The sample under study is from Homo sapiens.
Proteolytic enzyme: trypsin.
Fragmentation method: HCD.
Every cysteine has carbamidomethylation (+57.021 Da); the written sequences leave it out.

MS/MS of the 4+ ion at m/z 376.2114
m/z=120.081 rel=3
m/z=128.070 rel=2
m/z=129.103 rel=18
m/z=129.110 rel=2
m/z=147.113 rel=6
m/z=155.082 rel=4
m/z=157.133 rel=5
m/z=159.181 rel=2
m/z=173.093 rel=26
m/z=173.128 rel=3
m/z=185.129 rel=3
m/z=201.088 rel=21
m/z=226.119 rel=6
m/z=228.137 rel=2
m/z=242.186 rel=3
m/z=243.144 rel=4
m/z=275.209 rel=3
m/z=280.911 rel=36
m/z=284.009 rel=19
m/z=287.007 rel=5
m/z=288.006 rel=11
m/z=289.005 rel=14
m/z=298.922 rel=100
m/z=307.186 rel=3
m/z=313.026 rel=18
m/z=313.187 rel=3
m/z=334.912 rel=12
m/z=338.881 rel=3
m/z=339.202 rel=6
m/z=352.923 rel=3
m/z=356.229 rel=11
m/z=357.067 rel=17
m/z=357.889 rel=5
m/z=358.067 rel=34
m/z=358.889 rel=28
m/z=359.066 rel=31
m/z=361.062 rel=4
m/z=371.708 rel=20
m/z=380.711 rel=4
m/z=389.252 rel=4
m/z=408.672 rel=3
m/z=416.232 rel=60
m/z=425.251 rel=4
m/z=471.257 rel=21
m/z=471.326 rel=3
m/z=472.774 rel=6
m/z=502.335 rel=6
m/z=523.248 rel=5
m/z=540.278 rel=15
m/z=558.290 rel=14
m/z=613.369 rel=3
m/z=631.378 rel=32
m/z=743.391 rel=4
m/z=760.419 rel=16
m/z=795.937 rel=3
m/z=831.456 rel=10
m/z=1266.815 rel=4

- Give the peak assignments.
  y1 (147.113), y2 (275.209), y3 (389.252), y4 (502.335), y5 (631.378), y6 (760.419), y6²⁺ (380.711), y7 (831.456), y7²⁺ (416.232), y8²⁺ (472.774), b2 (242.186), b3 (356.229), b4 (471.257), b5 (558.290), b7²⁺ (371.708), y1-H2O (129.103), y5-H2O (613.369), y5-H2O²⁺ (307.186), y6-NH3 (743.391), b3-NH3 (339.202), b5-H2O (540.278)

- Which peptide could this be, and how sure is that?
  1. KLNDSIAEELNKK 99%

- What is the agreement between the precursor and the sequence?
  With a calculated m/z of 376.2110, the error comes to +1.1 ppm.